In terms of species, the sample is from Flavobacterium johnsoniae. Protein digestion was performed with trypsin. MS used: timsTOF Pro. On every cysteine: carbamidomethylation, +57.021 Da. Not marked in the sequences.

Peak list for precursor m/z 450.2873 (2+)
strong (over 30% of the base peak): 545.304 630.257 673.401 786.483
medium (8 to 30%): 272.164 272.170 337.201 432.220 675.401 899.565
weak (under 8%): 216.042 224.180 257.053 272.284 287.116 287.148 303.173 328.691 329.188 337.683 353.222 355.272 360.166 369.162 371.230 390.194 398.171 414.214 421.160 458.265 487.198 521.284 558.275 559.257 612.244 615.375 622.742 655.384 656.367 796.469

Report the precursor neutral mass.
898.560 Da [(m/z − 1.00728) × 2].

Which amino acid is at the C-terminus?
That is arginine (R).

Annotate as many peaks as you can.
303.173 (y2), 432.220 (y3), 545.304 (y4), 673.401 (y5), 337.201 (y5++), 786.483 (y6), 355.272 (b3), 414.214 (y3-H2O), 655.384 (y5-H2O), 656.367 (y5-NH3), 328.691 (y5-NH3++), 899.565 (precursor), 371.230 (KIE internal)

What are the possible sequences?
IIKIEQR 99%

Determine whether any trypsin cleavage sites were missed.
The peptide has 1, after K3.

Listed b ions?
b3.

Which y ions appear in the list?
y2, y3, y4, y5 and y6.

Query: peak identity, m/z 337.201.
What appears at m/z 337.201 is y5++, namely the last 5 residues (KIEQR), charge 2+.